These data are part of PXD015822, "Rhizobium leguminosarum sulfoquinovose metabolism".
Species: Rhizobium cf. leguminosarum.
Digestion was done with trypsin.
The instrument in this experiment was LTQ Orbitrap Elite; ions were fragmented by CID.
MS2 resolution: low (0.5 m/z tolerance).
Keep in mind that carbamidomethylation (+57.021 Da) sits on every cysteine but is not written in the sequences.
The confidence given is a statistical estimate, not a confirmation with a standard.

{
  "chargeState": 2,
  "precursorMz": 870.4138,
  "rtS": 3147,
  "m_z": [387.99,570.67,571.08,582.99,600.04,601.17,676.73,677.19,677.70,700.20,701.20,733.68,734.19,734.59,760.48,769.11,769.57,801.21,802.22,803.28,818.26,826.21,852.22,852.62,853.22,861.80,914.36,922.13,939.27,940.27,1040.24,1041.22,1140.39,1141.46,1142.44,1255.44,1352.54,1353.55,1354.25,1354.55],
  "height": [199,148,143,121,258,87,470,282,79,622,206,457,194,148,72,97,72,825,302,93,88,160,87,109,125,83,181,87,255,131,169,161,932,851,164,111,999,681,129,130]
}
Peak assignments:
  700.20 y6
  801.21 y7
  914.36 y8
  1140.39 y10
  570.67 y10(2+)
  1255.44 y11
  1352.54 y12
  676.73 y12(2+)
  733.68 y13(2+)
  769.57 y14(2+)
  387.99 b4
  600.04 b6
  826.21 b8
  939.27 b9
  1040.24 b10
  760.48 y14-18(2+)
  582.99 b6-17
  601.17 b6+i
  701.20 y6+i
  802.22 y7+i
  940.27 b9+i
  1141.46 y10+i
  1353.55 y12+i
Candidate sequences:
* AMANPDPEITPEEVAR - 0.99
Elemental formula: C73H118N20O27S
Precursor mass error: -3.8 ppm
Explained intensity: 79%
Cleavages seen: 8 of 15
Measured neutral mass: 1738.813 Da
Termini: one end was not made by the enzyme
Stretches of unproven order: A1-M2, P7-E8, P11-R16